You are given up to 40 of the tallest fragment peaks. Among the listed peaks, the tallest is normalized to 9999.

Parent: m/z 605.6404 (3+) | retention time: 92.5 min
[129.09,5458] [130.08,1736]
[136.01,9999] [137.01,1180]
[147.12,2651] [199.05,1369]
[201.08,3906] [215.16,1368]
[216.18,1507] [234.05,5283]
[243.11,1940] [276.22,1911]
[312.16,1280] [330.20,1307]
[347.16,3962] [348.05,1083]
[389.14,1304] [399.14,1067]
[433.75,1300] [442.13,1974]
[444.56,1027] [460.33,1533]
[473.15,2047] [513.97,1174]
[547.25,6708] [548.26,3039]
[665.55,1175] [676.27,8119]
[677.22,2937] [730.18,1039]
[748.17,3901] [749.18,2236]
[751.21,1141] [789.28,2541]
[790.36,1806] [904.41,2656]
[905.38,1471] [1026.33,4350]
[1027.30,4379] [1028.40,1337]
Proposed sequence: FKLEDDYDLESLLSK
Est. probability: 0.99
PTMs: none; Protein: Leukocyte elastase inhibitor (serpinb6.L, Q7SYX2); Location: 276-290; Organism: Xenopus laevis; Neutral mass: 1813.899 Da; Stretches of unproven order: F1-K2, E4-D6
Peak identities:
147.12	y1+
234.05	y2+
347.16	y3+
460.33	y4+
547.25	y5+
676.27	y6+
789.28	y7+
904.41	y8+
276.22	b2+
389.14	b3+
748.17	b6+
1026.33	b8+
513.97	b8++
129.09	y1-H2O+
442.13	y4-H2O+
730.18	b6-H2O+
136.01	immonium Y
548.26	y5+ isotope
677.22	y6+ isotope
749.18	b6+ isotope
905.38	y8+ isotope

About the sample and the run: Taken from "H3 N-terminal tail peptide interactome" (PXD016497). Species: Xenopus laevis. The sample: material: egg extract; extract: biotinylated H3.3 N-terminal tail peptide pull-down, streptavidin beads. enzyme=trypsin. Run on Orbitrap Fusion, fragmented with HCD. MS2 resolution: low (0.5 m/z tolerance).